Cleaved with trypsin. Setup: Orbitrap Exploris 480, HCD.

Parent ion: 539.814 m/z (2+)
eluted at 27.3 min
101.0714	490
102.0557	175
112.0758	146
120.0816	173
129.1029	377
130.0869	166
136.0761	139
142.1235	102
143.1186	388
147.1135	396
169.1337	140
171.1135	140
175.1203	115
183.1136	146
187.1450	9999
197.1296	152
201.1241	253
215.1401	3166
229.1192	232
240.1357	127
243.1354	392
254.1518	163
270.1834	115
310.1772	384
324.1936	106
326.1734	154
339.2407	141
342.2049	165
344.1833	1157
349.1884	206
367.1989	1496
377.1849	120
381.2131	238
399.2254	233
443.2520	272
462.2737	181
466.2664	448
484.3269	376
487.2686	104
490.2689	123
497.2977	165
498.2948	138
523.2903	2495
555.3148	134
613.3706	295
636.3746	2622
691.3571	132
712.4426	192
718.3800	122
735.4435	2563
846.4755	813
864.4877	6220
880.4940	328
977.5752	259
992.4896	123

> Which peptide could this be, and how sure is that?
  TLEVIGVGYK - almost certain

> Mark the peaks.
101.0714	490 none
102.0557	175 imm E
112.0758	146 none
120.0816	173 none
129.1029	377 y1-H2O
130.0869	166 y1-NH3
136.0761	139 imm Y
142.1235	102 none
143.1186	388 internal IG-CO
147.1135	396 y1
169.1337	140 none
171.1135	140 internal IG
175.1203	115 none
183.1136	146 none
187.1450	9999 a2
197.1296	152 b2-H2O
201.1241	253 internal EV-CO
215.1401	3166 b2
229.1192	232 internal EV
240.1357	127 none
243.1354	392 internal LE
254.1518	163 none
270.1834	115 internal VIG
310.1772	384 y2
324.1936	106 internal LEV-H2O
326.1734	154 b3-H2O
339.2407	141 none
342.2049	165 internal LEV
344.1833	1157 b3
349.1884	206 y3-H2O
367.1989	1496 y3
377.1849	120 internal GVGY
381.2131	238 none
399.2254	233 internal EVIG
443.2520	272 b4
462.2737	181 none
466.2664	448 y4
484.3269	376 none
487.2686	104 none
490.2689	123 none
497.2977	165 none
498.2948	138 none
523.2903	2495 y5
555.3148	134 none
613.3706	295 none
636.3746	2622 y6
691.3571	132 none
712.4426	192 none
718.3800	122 none
735.4435	2563 y7
846.4755	813 y8-H2O
864.4877	6220 y8
880.4940	328 none
977.5752	259 y9
992.4896	123 none

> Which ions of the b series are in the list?
b2, b3 and b4.

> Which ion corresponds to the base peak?
Identity of m/z 187.1450: a2 - the first 2 residues (TL), charge 1+, minus CO.

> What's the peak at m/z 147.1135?
For m/z 147.1135, the assignment is y1: the last residue (K), charge 1+.

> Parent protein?
Large ribosomal subunit protein uL6 (rplF, A0A4P6HSQ8, Solidesulfovibrio carbinolicus), residues 86 to 95.